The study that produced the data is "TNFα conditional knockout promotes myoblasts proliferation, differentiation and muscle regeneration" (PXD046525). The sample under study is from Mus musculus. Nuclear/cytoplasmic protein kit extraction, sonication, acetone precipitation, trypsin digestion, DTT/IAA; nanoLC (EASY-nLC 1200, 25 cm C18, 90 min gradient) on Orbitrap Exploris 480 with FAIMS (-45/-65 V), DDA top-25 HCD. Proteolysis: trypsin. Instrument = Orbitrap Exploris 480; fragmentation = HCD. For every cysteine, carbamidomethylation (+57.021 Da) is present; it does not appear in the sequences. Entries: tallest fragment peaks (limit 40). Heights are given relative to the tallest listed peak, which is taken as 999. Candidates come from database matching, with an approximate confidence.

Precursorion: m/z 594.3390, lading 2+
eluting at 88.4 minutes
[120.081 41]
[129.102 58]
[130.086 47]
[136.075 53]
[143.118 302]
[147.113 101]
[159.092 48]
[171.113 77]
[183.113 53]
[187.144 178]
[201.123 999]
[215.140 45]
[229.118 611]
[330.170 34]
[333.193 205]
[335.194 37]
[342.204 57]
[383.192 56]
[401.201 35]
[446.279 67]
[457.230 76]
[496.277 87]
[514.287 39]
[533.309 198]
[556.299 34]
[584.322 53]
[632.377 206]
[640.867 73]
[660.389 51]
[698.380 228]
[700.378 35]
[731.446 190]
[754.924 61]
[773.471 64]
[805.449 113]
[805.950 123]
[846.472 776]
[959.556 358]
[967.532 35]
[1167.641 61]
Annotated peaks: {"y1": 147.113, "y2": 333.193, "y3": 446.279, "y4": 533.309, "y5": 632.377, "y6": 731.446, "y7": 846.472, "y8": 959.556, "b2": 229.118, "b3": 342.204, "b4": 457.230, "b5": 556.299, "y1-18": 129.102, "y1-17": 130.086, "a2": 201.123, "DVVS internal": 401.201, "immonium W": 159.092}
Proposed peptide: DLIDVVSLWK (very strong)
Modifications: none
Formula: C56H90N12O16
Theoretical neutral mass: 1186.6598 Da
Error: +3.1 ppm
Taxon: Mus musculus
Order not shown by the fragments: D1-L2